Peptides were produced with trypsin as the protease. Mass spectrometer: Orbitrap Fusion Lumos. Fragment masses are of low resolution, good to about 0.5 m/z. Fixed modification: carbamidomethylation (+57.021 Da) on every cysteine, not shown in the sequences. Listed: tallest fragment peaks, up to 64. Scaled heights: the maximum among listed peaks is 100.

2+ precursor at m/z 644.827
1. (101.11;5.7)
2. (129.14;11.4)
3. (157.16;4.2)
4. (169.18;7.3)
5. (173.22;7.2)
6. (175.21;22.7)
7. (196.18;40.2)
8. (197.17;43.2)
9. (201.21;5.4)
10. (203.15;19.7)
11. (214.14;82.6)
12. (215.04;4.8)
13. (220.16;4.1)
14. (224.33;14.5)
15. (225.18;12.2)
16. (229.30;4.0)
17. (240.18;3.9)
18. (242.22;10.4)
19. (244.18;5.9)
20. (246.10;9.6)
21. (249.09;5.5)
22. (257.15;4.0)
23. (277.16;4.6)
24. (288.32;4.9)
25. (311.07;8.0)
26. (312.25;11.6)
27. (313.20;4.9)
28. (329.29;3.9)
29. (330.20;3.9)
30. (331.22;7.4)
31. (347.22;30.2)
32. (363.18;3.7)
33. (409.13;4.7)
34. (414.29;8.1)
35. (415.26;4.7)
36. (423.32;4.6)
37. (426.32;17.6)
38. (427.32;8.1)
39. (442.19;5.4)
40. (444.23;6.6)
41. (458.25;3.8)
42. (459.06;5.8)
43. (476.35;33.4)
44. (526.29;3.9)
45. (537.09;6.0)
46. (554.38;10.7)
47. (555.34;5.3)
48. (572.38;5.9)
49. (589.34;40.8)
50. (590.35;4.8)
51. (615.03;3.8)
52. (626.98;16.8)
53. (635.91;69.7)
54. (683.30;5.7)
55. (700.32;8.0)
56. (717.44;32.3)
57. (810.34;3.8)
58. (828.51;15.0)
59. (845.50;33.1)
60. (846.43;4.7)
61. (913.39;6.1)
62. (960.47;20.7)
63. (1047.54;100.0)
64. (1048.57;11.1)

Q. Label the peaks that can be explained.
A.
175.21 → y1 +R
246.10 → y2 +A
347.22 → y3 +T
476.35 → y4 +E
589.34 → y5 +L
717.44 → y6 +Q
845.50 → y7 +Q
423.32 → y7++
960.47 → y8 +D
1047.54 → y9 +S
242.22 → b2 +QI
444.23 → b4 +SD
700.32 → b6 +QQ
157.16 → y1-H2O
458.25 → y4-H2O
828.51 → y7-NH3
414.29 → y7-H2O++
311.07 → b3-H2O
312.25 → b3-NH3
426.32 → b4-H2O
554.38 → b5-H2O
683.30 → b6-NH3
101.11 → a1
214.14 → a2
635.91 → parent-H2O++
590.35 → y5 isotope
846.43 → y7 isotope
1048.57 → y9 isotope

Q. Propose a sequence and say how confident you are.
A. QISDQQLETAR
P(correct): 99%

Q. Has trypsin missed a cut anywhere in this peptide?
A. None present.